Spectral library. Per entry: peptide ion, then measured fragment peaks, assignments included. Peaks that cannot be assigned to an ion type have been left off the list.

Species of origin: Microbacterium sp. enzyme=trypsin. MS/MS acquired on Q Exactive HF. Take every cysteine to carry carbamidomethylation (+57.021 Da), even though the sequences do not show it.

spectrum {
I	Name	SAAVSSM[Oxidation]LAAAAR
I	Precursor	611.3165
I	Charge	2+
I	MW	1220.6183
	131.081  0.19 a2
	143.118  0.16 AV-CO internal
	159.076  0.51 b2
	171.113  0.08 AV internal
	175.119  0.08 y1
	230.113  1.00 b3
	246.157  0.05 y2
	317.191  0.06 y3
	388.228  0.09 y4
	459.266  0.17 y5
	572.349  0.15 y6
	806.416  0.19 y8
	829.450  0.65 y9-CH4SO
	893.448  0.68 y9
	928.514  0.08 y10-CH4SO
	992.522  0.06 y10
}
Confidence: very high, 99%